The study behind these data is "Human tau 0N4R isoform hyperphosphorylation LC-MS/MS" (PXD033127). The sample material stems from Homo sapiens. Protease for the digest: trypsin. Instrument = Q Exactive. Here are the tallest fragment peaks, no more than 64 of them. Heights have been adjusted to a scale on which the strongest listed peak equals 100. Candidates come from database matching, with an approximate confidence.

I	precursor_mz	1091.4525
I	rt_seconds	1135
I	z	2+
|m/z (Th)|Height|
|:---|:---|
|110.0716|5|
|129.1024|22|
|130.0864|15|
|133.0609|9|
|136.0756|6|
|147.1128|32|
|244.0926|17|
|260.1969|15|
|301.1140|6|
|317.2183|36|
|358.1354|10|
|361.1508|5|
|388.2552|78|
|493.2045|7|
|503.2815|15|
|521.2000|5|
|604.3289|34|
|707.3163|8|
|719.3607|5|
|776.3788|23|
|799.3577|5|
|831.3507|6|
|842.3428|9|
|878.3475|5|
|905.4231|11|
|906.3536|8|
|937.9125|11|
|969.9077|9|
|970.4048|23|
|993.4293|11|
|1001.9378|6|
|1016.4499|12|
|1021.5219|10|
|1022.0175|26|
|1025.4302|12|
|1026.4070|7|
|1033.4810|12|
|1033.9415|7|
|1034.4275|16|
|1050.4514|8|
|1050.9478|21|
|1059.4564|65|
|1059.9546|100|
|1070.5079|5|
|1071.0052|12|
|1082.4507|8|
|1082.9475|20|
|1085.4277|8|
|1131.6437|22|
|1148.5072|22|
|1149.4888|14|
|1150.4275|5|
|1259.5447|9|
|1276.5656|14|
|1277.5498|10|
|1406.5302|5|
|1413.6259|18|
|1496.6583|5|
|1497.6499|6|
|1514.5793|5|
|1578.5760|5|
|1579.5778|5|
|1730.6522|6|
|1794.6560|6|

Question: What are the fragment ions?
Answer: 147.1128 -> y1 +K; 260.1969 -> y2 +L; 317.2183 -> y3 +G; 388.2552 -> y4 +A; 503.2815 -> y5 +D; 604.3289 -> y6 +T; 719.3607 -> y7 +D; 776.3788 -> y8 +G; 905.4231 -> y9 +E; 1033.4810 -> y10 +Q; 1148.5072 -> y11 +D; 1276.5656 -> y12 +Q; 1413.6259 -> y13 +H; 707.3163 -> y13^2; 831.3507 -> y15^2 +TM[Oxidation]; 969.9077 -> y18^2 +GGY; 1033.9415 -> y19^2 +Q; 244.0926 -> b2 +DQ; 301.1140 -> b3 +G; 358.1354 -> b4 +G; 521.2000 -> b5 +Y; 1406.5302 -> b12; 1578.5760 -> b14 +GD; 1794.6560 -> b16 +TD; 129.1024 -> y1-H2O; 130.0864 -> y1-NH3; 1016.4499 -> y10-NH3; 1259.5447 -> y12-NH3; 1496.6583 -> y14-CH4SO; 799.3577 -> y15-CH4SO^2; 937.9125 -> y18-CH4SO^2; 1001.9378 -> y19-CH4SO^2; 1025.4302 -> y19-NH3^2; 842.3428 -> b8-CH4SO; 970.4048 -> b9-CH4SO; 1085.4277 -> b10-CH4SO; 1514.5793 -> b14-CH4SO; 1730.6522 -> b16-CH4SO; 493.2045 -> a5; 1059.4564 -> parent-CH4SO^2; 1082.4507 -> parent-H2O^2; 1082.9475 -> parent-NH3^2; 110.0716 -> imm H; 136.0756 -> imm Y; 1059.9546 -> parent-CH4SO^2 iso1; 1497.6499 -> y14-CH4SO iso1; 1579.5778 -> b14 iso1

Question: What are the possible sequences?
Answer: DQGGYTM[Oxidation]HQDQEGDTDAGLK [99%]

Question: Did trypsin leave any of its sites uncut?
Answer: No, none.

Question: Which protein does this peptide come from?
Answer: Microtubule-associated protein tau (MAPT, P10636), residues 25 to 44.